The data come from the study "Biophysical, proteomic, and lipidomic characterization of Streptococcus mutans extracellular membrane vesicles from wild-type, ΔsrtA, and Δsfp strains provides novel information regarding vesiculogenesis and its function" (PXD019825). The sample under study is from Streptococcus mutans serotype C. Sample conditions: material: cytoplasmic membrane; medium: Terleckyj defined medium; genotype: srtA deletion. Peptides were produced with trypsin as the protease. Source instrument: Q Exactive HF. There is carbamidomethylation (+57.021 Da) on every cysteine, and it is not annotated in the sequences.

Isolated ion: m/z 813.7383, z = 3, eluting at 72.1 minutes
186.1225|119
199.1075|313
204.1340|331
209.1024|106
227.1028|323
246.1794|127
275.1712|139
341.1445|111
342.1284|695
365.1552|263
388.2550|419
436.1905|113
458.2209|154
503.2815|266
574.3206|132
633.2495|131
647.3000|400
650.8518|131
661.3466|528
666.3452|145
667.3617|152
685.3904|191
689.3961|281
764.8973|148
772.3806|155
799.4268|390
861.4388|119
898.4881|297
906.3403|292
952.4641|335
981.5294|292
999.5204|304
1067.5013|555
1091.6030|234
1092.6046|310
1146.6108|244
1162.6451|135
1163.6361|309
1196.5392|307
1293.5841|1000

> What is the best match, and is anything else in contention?
AGETVKVNVTFPEDYQSADLAGK
Assignment confidence: 0.99

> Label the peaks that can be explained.
- 186.12: y2-H2O
- 199.11: int PE-CO
- 204.13: y2
- 227.10: int PE
- 275.17: y3
- 341.14: b4-H2O
- 342.13: int PED
- 388.26: y4
- 458.22: b5
- 503.28: y5
- 574.32: y6
- 633.25: int PEDYQ
- 647.30: y12(2+)
- 661.35: y7
- 685.39: b7
- 772.38: y8-NH3
- 799.43: b8
- 898.49: b9
- 952.46: y9
- 981.53: b10-H2O
- 1067.50: y10
- 1146.61: b11
- 1196.54: y11
- 1293.58: y12

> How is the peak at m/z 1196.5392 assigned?
The signal at m/z 1196.5392 corresponds to y11, namely the last 11 residues (EDYQSADLAGK), charge 1+.

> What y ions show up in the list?
y2, y3, y4, y5, y6, y7, y9, y10, y11 and y12.